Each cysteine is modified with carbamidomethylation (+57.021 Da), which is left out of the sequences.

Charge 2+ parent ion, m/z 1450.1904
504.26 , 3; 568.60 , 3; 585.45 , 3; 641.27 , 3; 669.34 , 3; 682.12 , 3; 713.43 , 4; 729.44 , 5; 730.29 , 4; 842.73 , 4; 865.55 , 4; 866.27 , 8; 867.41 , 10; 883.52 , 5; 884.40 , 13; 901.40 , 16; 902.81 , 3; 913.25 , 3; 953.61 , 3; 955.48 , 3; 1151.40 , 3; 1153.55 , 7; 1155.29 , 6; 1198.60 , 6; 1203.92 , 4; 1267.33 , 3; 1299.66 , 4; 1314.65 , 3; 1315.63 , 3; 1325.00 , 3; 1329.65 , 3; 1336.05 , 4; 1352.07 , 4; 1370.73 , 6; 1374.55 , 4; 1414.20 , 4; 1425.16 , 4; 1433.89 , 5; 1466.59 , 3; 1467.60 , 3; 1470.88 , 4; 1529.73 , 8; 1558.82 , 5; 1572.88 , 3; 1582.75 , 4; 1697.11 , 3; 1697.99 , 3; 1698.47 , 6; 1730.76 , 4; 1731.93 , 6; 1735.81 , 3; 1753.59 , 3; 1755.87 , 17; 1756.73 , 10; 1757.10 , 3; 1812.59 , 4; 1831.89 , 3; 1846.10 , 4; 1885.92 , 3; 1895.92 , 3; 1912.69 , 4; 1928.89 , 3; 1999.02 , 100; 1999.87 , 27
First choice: ANNEASASGVPGNTSTAATEGVALAEGLDPK, probability 0.90
Molecular formula: C119H195N35O49; Precursor mass error: -6.2 ppm; Backbone bonds with an ion: 6 of 30; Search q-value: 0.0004; Source protein: SAM domain-containing protein (AB1Y20_010210, A0AB34K6Q6); Species: Prymnesium parvum; Observed mass: 2898.366 Da; Order taken from the database: A1-V10, P11-N13, T14-A17, E20-L24, A25-K31
Fragment ions:
b7-NH3 641.27
y7 729.44
y18²⁺ 866.27
b10-H2O 883.52
b10-NH3 884.40
b10 901.40
y12 1198.60
y13 1299.66
a15 1329.65
y14 1370.73
b17 1529.73
b18-H2O 1582.75
y21 1999.02
y21 M+1 1999.87

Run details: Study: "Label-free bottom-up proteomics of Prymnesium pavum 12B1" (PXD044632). Origin (species): Prymnesium parvum. Sample details: strain: 12B1; material: lyophilized cell pellet; extract: tryptic peptides (urea/SDS lysate). The peptides result from digestion with trypsin. The instrument was Orbitrap Fusion, and the fragmentation method was CID. Fragment masses are of low resolution, good to about 0.5 m/z.